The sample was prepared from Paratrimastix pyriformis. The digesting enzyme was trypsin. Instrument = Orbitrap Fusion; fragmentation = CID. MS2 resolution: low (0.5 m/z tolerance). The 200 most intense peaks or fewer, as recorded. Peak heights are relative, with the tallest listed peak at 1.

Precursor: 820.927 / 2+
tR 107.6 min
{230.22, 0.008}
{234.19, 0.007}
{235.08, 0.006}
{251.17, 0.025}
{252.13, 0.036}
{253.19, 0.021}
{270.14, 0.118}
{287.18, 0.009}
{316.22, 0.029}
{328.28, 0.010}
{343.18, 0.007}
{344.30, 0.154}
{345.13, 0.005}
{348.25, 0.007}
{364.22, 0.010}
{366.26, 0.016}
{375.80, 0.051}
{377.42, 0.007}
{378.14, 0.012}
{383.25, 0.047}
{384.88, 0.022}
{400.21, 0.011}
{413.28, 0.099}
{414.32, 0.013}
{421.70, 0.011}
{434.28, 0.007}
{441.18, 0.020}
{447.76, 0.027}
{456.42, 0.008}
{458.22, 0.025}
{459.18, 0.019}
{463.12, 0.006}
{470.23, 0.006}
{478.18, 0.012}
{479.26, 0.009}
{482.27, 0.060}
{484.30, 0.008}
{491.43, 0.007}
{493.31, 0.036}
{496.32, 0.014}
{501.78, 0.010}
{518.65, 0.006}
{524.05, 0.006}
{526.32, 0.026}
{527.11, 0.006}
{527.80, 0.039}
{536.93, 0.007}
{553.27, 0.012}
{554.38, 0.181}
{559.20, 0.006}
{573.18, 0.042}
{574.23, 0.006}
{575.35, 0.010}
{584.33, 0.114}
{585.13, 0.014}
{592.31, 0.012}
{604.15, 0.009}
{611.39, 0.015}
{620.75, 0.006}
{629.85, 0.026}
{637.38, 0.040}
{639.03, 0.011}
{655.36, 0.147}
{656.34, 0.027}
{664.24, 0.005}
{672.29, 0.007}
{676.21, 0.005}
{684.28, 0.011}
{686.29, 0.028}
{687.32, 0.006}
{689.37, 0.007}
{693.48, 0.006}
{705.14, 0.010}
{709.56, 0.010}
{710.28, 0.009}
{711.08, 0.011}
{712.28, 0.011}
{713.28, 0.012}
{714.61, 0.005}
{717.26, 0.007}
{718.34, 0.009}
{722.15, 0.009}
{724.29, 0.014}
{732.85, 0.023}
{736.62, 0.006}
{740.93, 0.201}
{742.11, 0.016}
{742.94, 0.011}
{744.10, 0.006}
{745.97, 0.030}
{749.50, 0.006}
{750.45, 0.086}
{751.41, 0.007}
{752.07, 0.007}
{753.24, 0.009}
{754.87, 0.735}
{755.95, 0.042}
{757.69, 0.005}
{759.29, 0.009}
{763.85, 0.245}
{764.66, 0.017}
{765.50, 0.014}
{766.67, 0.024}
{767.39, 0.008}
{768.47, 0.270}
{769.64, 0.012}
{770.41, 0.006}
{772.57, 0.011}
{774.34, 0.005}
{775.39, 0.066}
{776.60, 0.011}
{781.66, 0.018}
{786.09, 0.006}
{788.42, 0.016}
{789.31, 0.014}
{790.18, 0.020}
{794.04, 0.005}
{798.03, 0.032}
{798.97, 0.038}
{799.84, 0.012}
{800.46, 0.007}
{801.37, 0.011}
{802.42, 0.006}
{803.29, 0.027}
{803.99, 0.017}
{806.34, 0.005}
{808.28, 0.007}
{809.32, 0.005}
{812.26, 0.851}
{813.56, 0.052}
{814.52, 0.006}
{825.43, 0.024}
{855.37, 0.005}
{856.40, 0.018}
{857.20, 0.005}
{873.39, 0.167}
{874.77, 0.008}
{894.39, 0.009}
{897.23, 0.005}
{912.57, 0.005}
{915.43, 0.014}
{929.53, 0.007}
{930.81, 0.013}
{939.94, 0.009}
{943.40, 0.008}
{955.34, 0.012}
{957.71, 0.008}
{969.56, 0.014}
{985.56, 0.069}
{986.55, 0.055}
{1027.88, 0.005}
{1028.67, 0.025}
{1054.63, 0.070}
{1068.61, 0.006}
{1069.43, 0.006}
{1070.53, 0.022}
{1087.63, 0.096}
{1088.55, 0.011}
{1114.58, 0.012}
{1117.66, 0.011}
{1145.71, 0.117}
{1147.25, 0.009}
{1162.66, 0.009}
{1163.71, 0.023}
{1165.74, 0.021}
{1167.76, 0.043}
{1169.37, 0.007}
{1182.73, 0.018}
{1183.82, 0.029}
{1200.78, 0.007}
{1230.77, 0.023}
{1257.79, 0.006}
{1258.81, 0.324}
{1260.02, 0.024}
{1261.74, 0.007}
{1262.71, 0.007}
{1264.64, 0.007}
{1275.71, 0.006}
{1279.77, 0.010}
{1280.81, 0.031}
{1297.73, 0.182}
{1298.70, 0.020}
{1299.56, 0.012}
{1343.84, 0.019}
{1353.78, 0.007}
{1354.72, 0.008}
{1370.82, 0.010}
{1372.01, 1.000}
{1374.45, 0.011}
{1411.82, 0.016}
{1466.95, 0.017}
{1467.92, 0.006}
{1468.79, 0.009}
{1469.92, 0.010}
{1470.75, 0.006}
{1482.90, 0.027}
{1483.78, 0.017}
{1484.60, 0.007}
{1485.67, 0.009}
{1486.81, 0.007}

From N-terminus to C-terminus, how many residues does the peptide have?
Residues: 12.

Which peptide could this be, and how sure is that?
  [+229.1629]-NPITIGC[+57.0215]C[+57.0215]IIHN (confidence 99%)

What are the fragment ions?
252.13 y2-H2O
270.14 y2
316.22 a1
344.30 b1
383.25 y3
413.28 a2
441.18 b2
526.32 a3
554.38 b3
637.38 b4-H2O
655.36 b4
750.45 b5-H2O
751.41 b5-H2O iso1
754.87 b11 2+
768.47 b5
769.64 b5 iso1
812.26 precursor-H2O 2+
825.43 b6
873.39 y7
985.56 b7
1070.53 y9-NH3
1087.63 y9
1088.55 y9 iso1
1145.71 b8
1230.77 a9
1258.81 b9
1280.81 y11-NH3
1297.73 y11
1298.70 y11 iso1
1372.01 b10

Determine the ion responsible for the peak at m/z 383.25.
The identity of the m/z 383.25 peak is y3: the last 3 residues (IHN), charge 1+.

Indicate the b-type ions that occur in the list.
b1, b2, b3, b4, b5, b6, b7, b8, b9, b10 and b11.

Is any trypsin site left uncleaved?
Zero.

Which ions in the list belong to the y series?
y2, y3, y7, y9 and y11.